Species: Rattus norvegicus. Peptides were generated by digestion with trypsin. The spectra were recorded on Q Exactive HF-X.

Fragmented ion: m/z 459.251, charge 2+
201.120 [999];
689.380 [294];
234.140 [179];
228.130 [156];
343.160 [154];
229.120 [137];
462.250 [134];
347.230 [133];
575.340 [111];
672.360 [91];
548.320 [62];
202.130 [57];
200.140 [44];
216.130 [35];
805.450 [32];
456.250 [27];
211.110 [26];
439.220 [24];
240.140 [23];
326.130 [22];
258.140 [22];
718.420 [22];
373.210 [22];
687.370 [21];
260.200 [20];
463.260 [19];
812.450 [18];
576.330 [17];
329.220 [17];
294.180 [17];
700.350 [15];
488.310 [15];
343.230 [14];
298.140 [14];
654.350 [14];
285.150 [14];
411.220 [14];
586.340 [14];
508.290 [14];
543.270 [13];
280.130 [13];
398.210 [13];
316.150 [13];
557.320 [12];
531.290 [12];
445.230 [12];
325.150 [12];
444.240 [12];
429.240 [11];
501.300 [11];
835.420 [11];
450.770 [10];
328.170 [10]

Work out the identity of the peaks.
201.120 is a2 | 211.110 is b2-H2O | 216.130 is y2-H2O | 229.120 is b2 | 298.140 is internal-DLS-H2O | 316.150 is internal-DLS | 325.150 is b3-H2O | 326.130 is b3-NH3 | 329.220 is y3-H2O | 343.160 is b3 | 347.230 is y3 | 439.220 is b4-NH3 | 444.240 is y4-H2O | 445.230 is y4-NH3 | 456.250 is b4 | 462.250 is y4 | 557.320 is y5-H2O | 575.340 is y5 | 672.360 is y6-NH3 | 689.380 is y6

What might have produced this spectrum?
DLNLDLSK (95%)